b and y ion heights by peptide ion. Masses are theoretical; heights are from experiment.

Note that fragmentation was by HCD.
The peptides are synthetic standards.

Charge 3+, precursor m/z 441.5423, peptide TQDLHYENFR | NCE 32
175.119,27.5 <y1>
230.114,10.8 <b2>
322.187,7.0 <y2>
433.201,77.8 <y6²⁺>
436.230,30.4 <y3>
489.743,14.4 <y7²⁺>
547.257,21.5 <y8²⁺>
565.273,46.3 <y4>
611.286,9.9 <y9²⁺>
728.336,100.0 <y5>
865.395,21.0 <y6>
978.479,7.6 <y7>

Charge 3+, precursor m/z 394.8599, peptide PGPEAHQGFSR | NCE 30
155.081,58.5 <b2>
175.119,21.9 <y1>
262.151,13.8 <y2>
295.140,8.8 <b6²⁺>
366.183,27.4 <y6²⁺>
401.701,22.5 <y7²⁺>
409.219,8.0 <y3>
452.214,10.3 <b5>
466.241,55.8 <y4>
514.749,37.6 <y9²⁺>
543.260,100.0 <y10²⁺>
589.273,6.0 <b6>
594.299,54.2 <y5>
731.358,32.6 <y6>
802.395,20.6 <y7>
931.438,20.8 <y8>

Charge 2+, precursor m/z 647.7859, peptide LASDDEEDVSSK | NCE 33
147.113,13.7 <y1>
185.128,81.6 <b2>
234.145,13.9 <y2>
272.160,8.6 <b3>
321.177,47.6 <y3>
387.187,5.0 <b4>
420.245,25.1 <y4>
502.214,2.1 <b5>
535.272,20.0 <y5>
555.725,3.2 <y10²⁺>
664.315,25.9 <y6>
793.357,26.2 <y7>
908.384,34.6 <y8>
1023.411,26.0 <y9>
1110.443,100.0 <y10>
1181.480,35.1 <y11>

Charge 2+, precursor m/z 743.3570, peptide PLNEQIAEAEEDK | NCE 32
147.113,14.6 <y1>
211.144,55.6 <b2>
262.140,34.8 <y2>
325.187,50.9 <b3>
391.182,19.9 <y3>
454.230,33.8 <b4>
516.746,0.5 <y9²⁺>
520.225,23.6 <y4>
582.288,36.9 <b5>
591.262,50.8 <y5>
694.831,0.8 <y12²⁺>
695.372,17.6 <b6>
720.305,34.6 <y6>
766.409,7.5 <b7>
791.342,100.0 <y7>
895.452,8.3 <b8>
904.426,60.5 <y8>
966.489,4.2 <b9>
1032.484,32.5 <y9>
1095.532,2.9 <b10>
1161.527,28.7 <y10>
1224.574,1.7 <b11>
1275.570,77.3 <y11>
1339.601,0.9 <b12>
1388.654,18.8 <y12>

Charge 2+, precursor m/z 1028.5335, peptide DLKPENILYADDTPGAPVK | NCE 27
147.113,5.1 <y1>
229.118,2.6 <b2>
343.234,47.7 <y3>
357.213,10.2 <b3>
414.271,4.1 <y4>
471.293,1.9 <y5>
568.345,37.6 <y6>
583.309,6.9 <b5>
669.393,30.0 <y7>
697.352,3.1 <b6>
744.864,1.3 <b13²⁺>
784.420,17.7 <y8>
810.436,14.4 <b7>
821.902,1.2 <b15²⁺>
850.430,43.8 <y16²⁺>
857.420,1.4 <b16²⁺>
899.447,15.1 <y9>
905.947,4.9 <b17²⁺>
914.478,48.9 <y17²⁺>
923.520,12.9 <b8>
955.481,2.2 <b18²⁺>
970.484,30.7 <y10>
971.020,45.8 <y18²⁺>
1086.583,11.0 <b9>
1133.547,40.4 <y11>
1157.620,5.1 <b10>
1246.631,43.5 <y12>
1272.647,7.2 <b11>
1359.715,8.8 <y13>
1387.674,14.1 <b12>
1473.758,10.0 <y14>
1488.722,10.2 <b13>
1602.801,4.0 <y15>
1642.796,1.1 <b15>
1699.854,100.0 <y16>
1713.833,14.1 <b16>

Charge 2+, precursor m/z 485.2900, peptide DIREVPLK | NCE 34
147.113,57.5 <y1>
229.118,2.2 <b2>
257.635,1.8 <b4²⁺>
260.197,7.1 <y2>
307.169,8.5 <b5²⁺>
355.695,17.5 <b6²⁺>
357.250,23.8 <y3>
371.235,1.8 <y6²⁺>
385.219,4.1 <b3>
427.777,54.9 <y7²⁺>
456.318,3.0 <y4>
514.262,21.2 <b4>
613.330,100.0 <b5>
710.383,4.8 <b6>
741.462,1.9 <y6>
823.467,44.1 <b7>

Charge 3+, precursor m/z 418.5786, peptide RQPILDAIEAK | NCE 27
147.113,52.1 <y1>
191.614,14.8 <b3²⁺>
218.150,22.2 <y2>
248.156,7.4 <b4²⁺>
285.167,97.5 <b2>
347.193,15.2 <y3>
460.277,22.4 <y4>
495.304,100.0 <b4>
531.314,24.6 <y5>
608.388,16.0 <b5>
646.341,76.0 <y6>
723.415,27.3 <b6>
759.425,54.7 <y7>

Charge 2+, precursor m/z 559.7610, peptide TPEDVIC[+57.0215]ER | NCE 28
175.119,4.3 <y1>
199.108,17.7 <b2>
289.142,0.8 <y4²⁺>
304.162,2.6 <y2>
328.150,5.3 <b3>
338.676,0.5 <y5²⁺>
443.177,10.0 <b4>
460.711,0.8 <y7²⁺>
464.192,19.4 <y3>
509.237,100.0 <y8²⁺>
542.246,7.4 <b5>
577.276,33.3 <y4>
655.330,1.5 <b6>
676.345,17.9 <y5>
791.372,35.4 <y6>
815.360,0.2 <b7>
920.414,37.8 <y7>
944.403,0.2 <b8>
1017.467,6.3 <y8>

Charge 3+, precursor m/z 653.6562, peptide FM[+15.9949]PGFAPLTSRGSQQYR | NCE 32
175.119,3.4 <y1>
295.111,8.2 <b2>
338.182,0.4 <y2>
449.185,0.3 <b4>
491.247,0.3 <y8²⁺>
541.771,0.3 <y9²⁺>
598.313,0.3 <y10²⁺>
646.839,9.4 <y11²⁺>
682.357,5.5 <y12²⁺>
738.353,0.9 <y6>
755.892,4.2 <y13²⁺>
784.402,8.3 <y14²⁺>
832.929,100.0 <y15²⁺>
1065.507,0.4 <b10>

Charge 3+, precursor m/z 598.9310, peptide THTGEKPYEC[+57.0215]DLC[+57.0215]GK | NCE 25
147.113,2.8 <y1>
204.134,7.3 <y2>
239.114,76.6 <b2>
340.162,11.0 <b3>
364.165,5.1 <y3>
376.190,1.5 <b7²⁺>
376.657,0.5 <y6²⁺>
397.183,0.7 <b4>
441.178,0.6 <y7²⁺>
457.722,2.8 <b8²⁺>
477.249,8.9 <y4>
522.243,3.0 <b9²⁺>
526.226,3.4 <b5>
571.236,14.7 <y9²⁺>
592.276,3.4 <y5>
602.259,1.2 <b10²⁺>
635.284,6.1 <y10²⁺>
654.321,3.5 <b6>
659.772,5.8 <b11²⁺>
699.805,1.5 <y11²⁺>
716.314,1.9 <b12²⁺>
728.316,24.7 <y12²⁺>
752.307,7.7 <y6>
778.840,100.0 <y13²⁺>
796.329,1.5 <b13²⁺>
824.840,1.5 <b14²⁺>
847.369,0.9 <y14²⁺>
881.349,4.5 <y7>
1043.479,0.5 <b9>
1044.412,2.8 <y8>
1141.465,11.6 <y9>

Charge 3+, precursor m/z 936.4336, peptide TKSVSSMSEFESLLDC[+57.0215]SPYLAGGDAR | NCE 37
175.119,17.4 <y1>
230.150,10.0 <b2>
246.156,100.0 <y2>
317.182,4.4 <b3>
330.177,11.1 <y7²⁺>
361.181,3.9 <b7²⁺>
361.183,3.9 <y3>
416.250,2.4 <b4>
418.204,4.2 <y4>
460.235,4.1 <y9²⁺>
475.226,31.9 <y5>
503.282,4.9 <b5>
546.263,50.8 <y6>
590.314,4.9 <b6>
659.347,35.3 <y7>
721.355,5.4 <b7>
808.387,2.8 <b8>
822.410,17.9 <y8>
919.463,97.4 <y9>
937.430,7.8 <b9>
1006.495,29.6 <y10>
1084.498,4.7 <b10>
1166.526,26.4 <y11>
1213.541,4.1 <b11>
1281.553,29.9 <y12>
1281.572,29.9 <b24²⁺>
1300.573,4.2 <b12>
1394.637,11.2 <y13>

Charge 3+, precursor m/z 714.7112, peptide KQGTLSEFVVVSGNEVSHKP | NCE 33
116.071,28.3 <y1>
244.166,20.8 <y2>
284.166,13.6 <y5²⁺>
381.224,8.7 <y3>
405.709,8.7 <y7²⁺>
415.230,7.7 <b4>
446.232,17.6 <b8²⁺>
468.257,23.4 <y4>
477.736,20.6 <y9²⁺>
495.766,15.5 <b9²⁺>
528.314,10.4 <b5>
545.301,9.3 <b10²⁺>
567.325,15.3 <y5>
744.389,53.8 <b7>
867.432,27.2 <y8>
891.457,97.8 <b8>
954.464,65.6 <y9>
990.525,100.0 <b9>
1053.532,37.8 <y10>
1089.594,45.6 <b10>
1152.601,25.8 <y11>

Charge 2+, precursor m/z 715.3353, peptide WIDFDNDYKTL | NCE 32
132.102,17.3 <y1>
233.150,35.8 <y2>
300.171,32.8 <b2>
361.245,48.7 <y3>
415.198,25.8 <b3>
508.240,5.9 <y8²⁺>
524.308,29.3 <y4>
639.335,8.4 <y5>
677.293,7.4 <b5>
753.378,13.5 <y6>
868.405,16.6 <y7>
906.363,6.5 <b7>
1015.473,25.9 <y8>
1130.500,100.0 <y9>
1243.584,24.7 <y10>